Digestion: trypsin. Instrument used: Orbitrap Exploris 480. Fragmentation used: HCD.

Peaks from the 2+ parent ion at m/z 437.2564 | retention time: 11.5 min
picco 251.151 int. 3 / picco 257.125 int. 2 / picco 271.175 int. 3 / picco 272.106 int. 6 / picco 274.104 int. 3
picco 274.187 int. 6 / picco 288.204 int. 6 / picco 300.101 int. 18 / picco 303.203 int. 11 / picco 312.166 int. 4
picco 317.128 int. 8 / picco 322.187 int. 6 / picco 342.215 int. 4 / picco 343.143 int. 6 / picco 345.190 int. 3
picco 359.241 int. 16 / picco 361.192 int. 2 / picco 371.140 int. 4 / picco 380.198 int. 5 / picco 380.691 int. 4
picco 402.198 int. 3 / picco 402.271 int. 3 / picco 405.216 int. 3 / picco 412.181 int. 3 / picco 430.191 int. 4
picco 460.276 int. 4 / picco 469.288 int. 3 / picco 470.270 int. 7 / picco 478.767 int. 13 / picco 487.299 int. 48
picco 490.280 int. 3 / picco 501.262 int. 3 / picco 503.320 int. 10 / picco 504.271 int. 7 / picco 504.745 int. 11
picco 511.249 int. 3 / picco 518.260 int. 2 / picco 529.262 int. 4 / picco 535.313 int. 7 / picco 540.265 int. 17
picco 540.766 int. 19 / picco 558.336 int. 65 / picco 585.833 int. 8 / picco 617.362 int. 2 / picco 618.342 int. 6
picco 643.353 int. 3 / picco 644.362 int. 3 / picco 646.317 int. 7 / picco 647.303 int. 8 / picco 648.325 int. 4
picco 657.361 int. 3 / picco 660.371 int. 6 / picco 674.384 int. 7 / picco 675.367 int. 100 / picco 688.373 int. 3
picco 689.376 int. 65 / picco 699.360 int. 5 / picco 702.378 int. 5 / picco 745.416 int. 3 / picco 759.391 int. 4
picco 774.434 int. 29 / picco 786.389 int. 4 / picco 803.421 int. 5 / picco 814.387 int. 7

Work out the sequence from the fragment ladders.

The neutral mass of the precursor (m/z 437.2564, 2+) is 872.498 Da.

y ladder, starting at 19.018 for water plus a proton, read from the C-terminus:
y? 303.203: +284.185 = a gap that could be K + R
y? 402.271: +99.068 = V
y? 503.320: +101.049 = T
y? 618.342: +115.022 = D
y? 675.367: +57.025 = G
y? 774.434: +99.067 = V
Beyond the last y ion, up to the whole peptide (MH+): 99.07 = V

Result: VVGDTV<284.185>, incomplete where a mass is shown.

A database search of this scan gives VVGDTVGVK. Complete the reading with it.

GVK weighs 284.185, for the gap of 284.185.
Calculated mass 872.497 Da; observed 872.498 Da.

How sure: 0.99
Fragment assignments: 274.104 is int GDT | 303.203 is y3 | 402.271 is y4 | 503.320 is y5 | 618.342 is y6 | 657.361 is y7-H2O | 675.367 is y7 | 774.434 is y8
Likely co-fragmented peptide: ANMAQAIR (2+, m/z 437.73): 288.204 is y2 | 317.128 is b3 | 359.241 is y3 | 487.299 is y4 | 558.336 is y5 | 689.376 is y6 | 803.421 is y7